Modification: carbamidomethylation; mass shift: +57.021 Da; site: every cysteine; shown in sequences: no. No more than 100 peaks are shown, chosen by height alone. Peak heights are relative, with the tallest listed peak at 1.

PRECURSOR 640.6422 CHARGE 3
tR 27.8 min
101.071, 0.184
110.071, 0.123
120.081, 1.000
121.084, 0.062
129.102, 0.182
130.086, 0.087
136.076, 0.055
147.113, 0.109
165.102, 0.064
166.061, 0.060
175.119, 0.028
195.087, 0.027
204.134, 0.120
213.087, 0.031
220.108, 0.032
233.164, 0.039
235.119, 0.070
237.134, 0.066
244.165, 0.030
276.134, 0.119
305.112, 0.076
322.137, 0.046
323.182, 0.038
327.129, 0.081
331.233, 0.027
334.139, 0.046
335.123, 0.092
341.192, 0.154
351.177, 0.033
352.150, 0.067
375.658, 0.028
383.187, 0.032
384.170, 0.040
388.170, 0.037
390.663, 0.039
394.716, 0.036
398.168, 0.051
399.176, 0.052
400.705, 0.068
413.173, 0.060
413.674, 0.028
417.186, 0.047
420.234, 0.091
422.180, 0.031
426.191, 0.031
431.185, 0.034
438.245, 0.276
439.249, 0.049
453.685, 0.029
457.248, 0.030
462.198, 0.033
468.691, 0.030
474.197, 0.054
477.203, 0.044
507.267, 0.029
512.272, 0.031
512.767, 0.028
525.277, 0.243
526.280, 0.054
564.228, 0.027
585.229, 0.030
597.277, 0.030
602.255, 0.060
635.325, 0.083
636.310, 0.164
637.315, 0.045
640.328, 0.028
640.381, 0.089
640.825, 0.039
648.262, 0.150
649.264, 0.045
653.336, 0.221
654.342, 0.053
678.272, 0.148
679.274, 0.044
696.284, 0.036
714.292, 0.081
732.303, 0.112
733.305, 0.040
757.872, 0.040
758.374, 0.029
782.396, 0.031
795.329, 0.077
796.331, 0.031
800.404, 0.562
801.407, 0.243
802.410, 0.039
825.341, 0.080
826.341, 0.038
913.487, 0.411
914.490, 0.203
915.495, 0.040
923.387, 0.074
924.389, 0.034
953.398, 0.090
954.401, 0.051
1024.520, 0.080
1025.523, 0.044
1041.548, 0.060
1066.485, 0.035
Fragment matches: imm Q = 101.071, imm H = 110.071, imm F = 120.081, imm F M+1 = 121.084, y1-H2O = 129.102, y1-NH3 = 130.086, y1 = 147.113, internal HG = 195.087, y2 = 204.134, internal PD = 213.087, internal PH = 235.119, internal FQ = 276.134, y3-H2O = 323.182, internal PDN = 327.129, y3 = 341.192, b2-H2O = 388.170, y7²⁺ = 400.705, y4-H2O = 420.234, b6-H2O²⁺ = 431.185, y4 = 438.245, y4 M+1 = 439.249, y8²⁺ = 457.248, internal PDNF = 474.197, y5-H2O = 507.267, y9-H2O²⁺ = 512.272, y9-NH3²⁺ = 512.767, y5 = 525.277, y5 M+1 = 526.280, internal PDNFQ = 602.255, y6-H2O = 635.325, y6-NH3 = 636.310, y6-NH3 M+1 = 637.315, y6 = 653.336, y6 M+1 = 654.342, b5-H2O = 714.292, b5 = 732.303, b5 M+1 = 733.305, y13²⁺ = 757.872, y13²⁺ M+1 = 758.374, y7-H2O = 782.396, y7 = 800.404, y7 M+1 = 801.407, y7 M+2 = 802.410, y8 = 913.487, y8 M+1 = 914.490, y8 M+2 = 915.495, y9-NH3 = 1024.520, y9-NH3 M+1 = 1025.523, y9 = 1041.548
Putative IDs: {"DK(+162.05)PDNFQLFQSPHGK": 0.90}
Modified residues: a hexose on K2; Theoretical neutral mass: 1918.9061 Da; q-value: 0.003; Order not shown by the fragments: D1-K2, P3-N5

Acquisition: The study covers Homo sapiens and Mycobacterium tuberculosis H37Rv. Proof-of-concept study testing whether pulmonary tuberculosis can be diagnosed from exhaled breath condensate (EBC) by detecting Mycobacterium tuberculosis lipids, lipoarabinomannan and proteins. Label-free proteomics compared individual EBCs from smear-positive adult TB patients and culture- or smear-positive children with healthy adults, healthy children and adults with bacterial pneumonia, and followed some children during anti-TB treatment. Sample conditions: material: exhaled breath condensate; extract: total protein, trypsin digest. Protease used: trypsin. MS/MS acquired on Q Exactive HF-X.